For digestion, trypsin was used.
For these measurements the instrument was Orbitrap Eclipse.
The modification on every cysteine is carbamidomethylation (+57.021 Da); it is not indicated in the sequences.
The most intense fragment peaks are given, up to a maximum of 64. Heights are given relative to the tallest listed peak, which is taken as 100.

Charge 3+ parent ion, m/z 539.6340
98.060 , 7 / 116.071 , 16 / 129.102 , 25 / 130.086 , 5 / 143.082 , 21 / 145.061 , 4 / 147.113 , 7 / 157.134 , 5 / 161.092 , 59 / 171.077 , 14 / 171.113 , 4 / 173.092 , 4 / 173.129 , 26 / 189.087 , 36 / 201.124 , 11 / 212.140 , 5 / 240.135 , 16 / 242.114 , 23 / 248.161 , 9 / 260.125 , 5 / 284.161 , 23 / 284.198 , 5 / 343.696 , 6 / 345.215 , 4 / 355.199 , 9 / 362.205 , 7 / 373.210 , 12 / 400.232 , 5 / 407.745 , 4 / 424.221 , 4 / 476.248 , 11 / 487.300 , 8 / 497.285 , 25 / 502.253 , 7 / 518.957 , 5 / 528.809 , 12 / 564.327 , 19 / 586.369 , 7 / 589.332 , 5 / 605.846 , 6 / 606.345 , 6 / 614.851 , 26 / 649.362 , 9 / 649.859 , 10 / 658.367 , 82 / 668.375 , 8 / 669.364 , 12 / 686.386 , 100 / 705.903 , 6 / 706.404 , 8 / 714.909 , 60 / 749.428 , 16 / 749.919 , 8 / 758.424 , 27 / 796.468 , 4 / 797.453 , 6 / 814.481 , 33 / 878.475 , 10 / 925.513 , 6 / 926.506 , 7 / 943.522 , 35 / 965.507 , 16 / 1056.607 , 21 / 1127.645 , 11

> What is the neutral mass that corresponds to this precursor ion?
First m/z − 1.00728, then × 3: 1615.880 Da.

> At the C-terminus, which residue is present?
Lysine, i.e. K.

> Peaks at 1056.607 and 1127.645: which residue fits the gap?
gap=71.038; residue=alanine (A); residue mass=71.037

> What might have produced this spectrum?
TSLSTALEKPLNNTK
Conf.: secure, 99%
Next best: -

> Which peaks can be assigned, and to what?
116.07 -> y2-NH3++, 129.10 -> y1-H2O, 130.09 -> y1-NH3, 147.11 -> y1, 161.09 -> a2, 171.08 -> b2-H2O, 173.09 -> y3-NH3++, 189.09 -> b2, 242.11 -> internal-STA-H2O, 248.16 -> y2, 260.13 -> internal-STA, 284.16 -> b3-H2O, 343.70 -> y6++, 355.20 -> internal-EKP, 362.21 -> y3, 373.21 -> internal-LSTA, 407.75 -> y7++, 476.25 -> y4, 528.81 -> y9++, 564.33 -> y10++, 589.33 -> y5, 605.85 -> y11-H2O++, 606.35 -> y11-H2O++ isotope, 614.85 -> y11++, 649.36 -> y12-H2O++, 649.86 -> y12-NH3++, 658.37 -> y12++, 668.38 -> y6-H2O, 669.36 -> y6-NH3, 686.39 -> y6, 705.90 -> y13-H2O++, 706.40 -> y13-H2O++ isotope, 714.91 -> y13++, 758.42 -> y14++, 796.47 -> y7-H2O, 797.45 -> y7-NH3, 814.48 -> y7, 925.51 -> y8-H2O, 943.52 -> y8, 1056.61 -> y9, 1127.65 -> y10
Probably co-isolated: ISEYVAQLR (2+), giving 201.12 -> b2, 487.30 -> y4, 586.37 -> y5, 749.43 -> y6, 878.48 -> y7, 965.51 -> y8